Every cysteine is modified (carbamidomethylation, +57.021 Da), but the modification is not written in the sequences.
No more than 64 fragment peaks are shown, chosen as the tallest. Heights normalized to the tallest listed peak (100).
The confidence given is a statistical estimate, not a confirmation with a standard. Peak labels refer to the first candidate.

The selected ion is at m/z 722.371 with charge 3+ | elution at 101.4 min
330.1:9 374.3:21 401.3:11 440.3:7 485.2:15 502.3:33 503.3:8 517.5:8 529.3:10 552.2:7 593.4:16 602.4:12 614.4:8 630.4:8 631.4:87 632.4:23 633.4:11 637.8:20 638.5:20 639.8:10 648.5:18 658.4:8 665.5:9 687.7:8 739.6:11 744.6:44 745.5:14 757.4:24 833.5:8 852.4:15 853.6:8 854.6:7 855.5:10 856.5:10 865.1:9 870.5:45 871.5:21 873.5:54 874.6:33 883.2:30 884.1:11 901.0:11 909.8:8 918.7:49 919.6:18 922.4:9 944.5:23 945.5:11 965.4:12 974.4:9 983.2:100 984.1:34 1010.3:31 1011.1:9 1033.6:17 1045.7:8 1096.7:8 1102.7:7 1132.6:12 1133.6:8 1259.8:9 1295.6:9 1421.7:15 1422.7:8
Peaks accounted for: 330.1 b3+; 374.3 y3+; 401.3 b4+; 440.3 b5-H2O+; 485.2 y4-NH3+; 502.3 y4+; 503.3 y4+ isotope; 517.5 b10++; 529.3 b6+; 602.4 b12-H2O++; 614.4 y5-NH3+; 631.4 y5+; 632.4 y5+ isotope; 648.5 y11++; 744.6 y6+; 745.5 y6+ isotope; 757.4 b8+; 852.4 b9-H2O+; 853.6 b9-H2O+ isotope; 855.5 y7-H2O+; 870.5 b9+; 871.5 b9+ isotope; 873.5 y7+; 874.6 y7+ isotope; 883.2 y16++; 918.7 y17++; 944.5 y8+; 945.5 y8+ isotope; 983.2 y18++; 1010.3 b19++; 1033.6 b10+; 1045.7 y9+; 1102.7 b11-H2O+; 1132.6 y10+; 1133.6 y10+ isotope; 1295.6 y11+; 1421.7 b14+; 1422.7 b14+ isotope
Peptide: SLEAGADLIYSTAELEQNLK
Conf.: 0.99
Molecular formula: C94H153N23O35 | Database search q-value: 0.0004 | Source protein: Large ribosomal subunit protein uL1 (rplA, Q600J7) | Protein's organism: Mesomycoplasma hyopneumoniae | Measured neutral mass: 2164.091 Da

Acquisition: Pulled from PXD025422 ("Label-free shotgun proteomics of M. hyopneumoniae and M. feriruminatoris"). The study covers Mesomycoplasma hyopneumoniae 232 and Mycoplasma feriruminatoris. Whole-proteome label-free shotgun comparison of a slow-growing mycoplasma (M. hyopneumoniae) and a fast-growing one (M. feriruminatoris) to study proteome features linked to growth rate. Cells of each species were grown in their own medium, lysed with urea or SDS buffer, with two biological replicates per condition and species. Washed cell pellets lysed in urea or SDS (FASP) buffer, reduced, alkylated, digested with Lys-C then trypsin, C18 desalted; nanoLC C18 120 min gradient on LTQ-Orbitrap Velos Pro, positive DDA top-20 CID. Recorded for this sample: strain: 232; material: cells; medium: Hayflick medium without glucose with 0.5% sodium pyruvate; time: 48 h growth. Protease used: trypsin. Data were collected with CID fragmentation on LTQ Orbitrap Velos. Fragment masses are of low resolution, good to about 0.5 m/z.